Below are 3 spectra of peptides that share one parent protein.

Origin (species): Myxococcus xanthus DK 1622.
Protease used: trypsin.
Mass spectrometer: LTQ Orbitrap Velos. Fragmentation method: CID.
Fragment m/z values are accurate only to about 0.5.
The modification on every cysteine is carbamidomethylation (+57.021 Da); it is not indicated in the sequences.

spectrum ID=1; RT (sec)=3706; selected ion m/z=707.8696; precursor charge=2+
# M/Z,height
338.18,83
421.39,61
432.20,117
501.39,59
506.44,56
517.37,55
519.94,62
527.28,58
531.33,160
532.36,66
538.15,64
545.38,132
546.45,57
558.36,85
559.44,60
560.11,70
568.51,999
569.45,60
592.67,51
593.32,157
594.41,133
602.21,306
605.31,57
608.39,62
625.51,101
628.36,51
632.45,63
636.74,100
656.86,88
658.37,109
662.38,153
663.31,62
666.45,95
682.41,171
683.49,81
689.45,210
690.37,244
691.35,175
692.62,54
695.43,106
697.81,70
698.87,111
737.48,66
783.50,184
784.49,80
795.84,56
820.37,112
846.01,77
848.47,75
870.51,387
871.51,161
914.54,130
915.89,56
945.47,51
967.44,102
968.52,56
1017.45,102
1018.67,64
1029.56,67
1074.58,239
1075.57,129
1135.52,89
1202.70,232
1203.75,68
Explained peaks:
338.18: y2
517.37: a6
527.28: b6-H2O
545.38: b6
546.45: b6 isotope
602.21: y12++
608.39: y5-NH3
625.51: y5
632.45: b7
658.37: y13++
682.41: y6
683.49: y6 isotope
698.87: p-H2O++
783.50: y7
784.49: y7 isotope
870.51: y8
871.51: y8 isotope
1017.45: y9
1074.58: y10
1075.57: y10 isotope
1202.70: y12
1203.75: y12 isotope
ID: VIGAGFSTGSTVYR
Estimated confidence: confident, 99%
Other possibilities: none in contention

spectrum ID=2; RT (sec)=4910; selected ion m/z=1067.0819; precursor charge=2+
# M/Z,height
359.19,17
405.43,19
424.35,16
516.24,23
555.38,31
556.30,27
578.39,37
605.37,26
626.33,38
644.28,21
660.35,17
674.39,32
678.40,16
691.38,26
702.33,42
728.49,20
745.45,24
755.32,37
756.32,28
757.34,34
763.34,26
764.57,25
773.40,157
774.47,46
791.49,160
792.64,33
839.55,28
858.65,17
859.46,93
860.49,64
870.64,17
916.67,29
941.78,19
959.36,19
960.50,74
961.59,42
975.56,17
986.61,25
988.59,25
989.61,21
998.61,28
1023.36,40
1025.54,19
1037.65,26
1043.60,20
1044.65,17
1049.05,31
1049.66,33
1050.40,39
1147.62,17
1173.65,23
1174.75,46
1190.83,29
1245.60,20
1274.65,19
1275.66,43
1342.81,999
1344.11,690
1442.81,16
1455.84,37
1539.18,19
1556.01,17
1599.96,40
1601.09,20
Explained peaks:
516.24: b5-H2O
578.39: y6
660.35: b7-H2O
674.39: y7-NH3
678.40: b7
691.38: y7
745.45: y8-NH3
773.40: b8-H2O
774.47: b8-H2O isotope
791.49: b8
792.64: b8 isotope
859.46: y9
960.50: y10
961.59: y10 isotope
1043.60: y11-H2O
1173.65: b12
1174.75: y12
1342.81: y14
1442.81: b15
1455.84: y15
1599.96: y17
1601.09: y17 isotope
ID: FASVESGIPALTTPAISSGSIK
Estimated confidence: confident, 99%
Other possibilities: none in contention

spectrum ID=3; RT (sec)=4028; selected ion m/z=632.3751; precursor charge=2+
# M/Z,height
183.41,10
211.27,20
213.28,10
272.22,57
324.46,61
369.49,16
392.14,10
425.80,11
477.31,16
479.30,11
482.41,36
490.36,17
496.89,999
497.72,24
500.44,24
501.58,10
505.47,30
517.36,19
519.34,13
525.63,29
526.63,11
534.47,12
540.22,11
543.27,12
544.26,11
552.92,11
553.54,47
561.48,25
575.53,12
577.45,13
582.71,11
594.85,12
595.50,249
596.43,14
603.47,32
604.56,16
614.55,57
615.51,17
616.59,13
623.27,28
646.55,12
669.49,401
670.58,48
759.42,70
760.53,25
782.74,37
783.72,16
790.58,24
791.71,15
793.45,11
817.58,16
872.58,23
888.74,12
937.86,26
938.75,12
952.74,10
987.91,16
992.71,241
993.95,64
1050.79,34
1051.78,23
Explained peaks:
482.41: b5
496.89: y10++
553.54: y11++
595.50: b6
596.43: b6 isotope
669.49: y7
670.58: y7 isotope
992.71: y10 or b11
ID: SAIPLIPATGAPR
Estimated confidence: confident, 99%
Other possibilities: none in contention

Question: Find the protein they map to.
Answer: Alkaline phosphatase (MXAN_1389, Q1DCH7).

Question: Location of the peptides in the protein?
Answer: SAIPLIPATGAPR (473-485), FASVESGIPALTTPAISSGSIK (620-641), VIGAGFSTGSTVYR (648-661).

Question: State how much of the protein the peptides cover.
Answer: In residues: 49 of 741, or 7%.